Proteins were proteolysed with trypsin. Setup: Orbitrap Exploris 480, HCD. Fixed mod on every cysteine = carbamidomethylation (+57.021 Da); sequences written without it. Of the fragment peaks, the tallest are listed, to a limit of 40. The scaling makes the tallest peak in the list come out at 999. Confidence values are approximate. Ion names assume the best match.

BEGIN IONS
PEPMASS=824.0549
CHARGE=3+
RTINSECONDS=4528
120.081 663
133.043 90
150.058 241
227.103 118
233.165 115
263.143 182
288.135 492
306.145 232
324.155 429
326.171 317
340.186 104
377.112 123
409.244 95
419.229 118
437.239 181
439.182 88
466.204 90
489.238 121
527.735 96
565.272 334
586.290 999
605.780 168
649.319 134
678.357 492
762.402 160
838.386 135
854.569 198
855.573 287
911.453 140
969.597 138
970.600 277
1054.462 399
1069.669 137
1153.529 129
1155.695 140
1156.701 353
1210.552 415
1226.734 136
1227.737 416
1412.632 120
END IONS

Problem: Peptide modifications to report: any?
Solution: No, none.

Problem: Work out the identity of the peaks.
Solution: y1 at 150.058, y2 at 263.143, y4 at 489.238, y5 at 586.290, y8 at 911.453, b5 at 466.204, b6 at 565.272, b7 at 678.357, b8 at 838.386, b10 at 1054.462, b10^2 at 527.735, b11 at 1153.529, b12 at 1210.552, b12^2 at 605.780, b14 at 1412.632, internal PE at 227.103, internal PPE-H2O at 306.145, internal PPE at 324.155, internal PLD at 326.171, internal PEL at 340.186, internal CTD at 377.112, internal PPEL at 437.239, internal DPPE at 439.182, internal PLDPPE at 649.319, immonium F at 120.081, immonium C(cam) at 133.043

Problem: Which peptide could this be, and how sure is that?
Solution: HAGAEVICTDVGMAFPLDPPELM
Posterior probability: 99%
Also possible: none found